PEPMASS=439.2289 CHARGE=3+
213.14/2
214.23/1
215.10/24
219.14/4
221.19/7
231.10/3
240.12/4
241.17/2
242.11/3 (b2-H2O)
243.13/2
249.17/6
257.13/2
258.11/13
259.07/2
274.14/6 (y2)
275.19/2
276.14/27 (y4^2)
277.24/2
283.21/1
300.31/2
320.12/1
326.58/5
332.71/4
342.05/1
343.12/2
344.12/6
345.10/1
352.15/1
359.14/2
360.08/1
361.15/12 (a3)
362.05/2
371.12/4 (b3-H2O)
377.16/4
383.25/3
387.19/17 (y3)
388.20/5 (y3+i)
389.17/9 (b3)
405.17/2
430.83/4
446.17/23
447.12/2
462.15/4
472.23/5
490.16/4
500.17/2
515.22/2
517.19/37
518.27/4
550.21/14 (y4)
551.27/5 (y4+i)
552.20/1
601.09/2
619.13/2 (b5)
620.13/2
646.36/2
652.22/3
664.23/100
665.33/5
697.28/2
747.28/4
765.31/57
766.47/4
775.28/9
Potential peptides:
  MKEETFYLVR (99%)
Modified residues: none | Mass error: +0.5 ppm | Share of listed intensity explained: 21% | Bond coverage: 5 of 9 | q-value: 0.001 | Protein's organism: Bacillus subtilis | Observed mass: 1314.665 Da

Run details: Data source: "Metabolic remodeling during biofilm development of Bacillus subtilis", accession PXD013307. Origin (species): Bacillus subtilis subsp. subtilis NCIB 3610 = ATCC 6051 = DSM 10. Protein digestion was performed with trypsin. Fragmentation was carried out by HCD. Fragment m/z values are accurate only to about 0.5.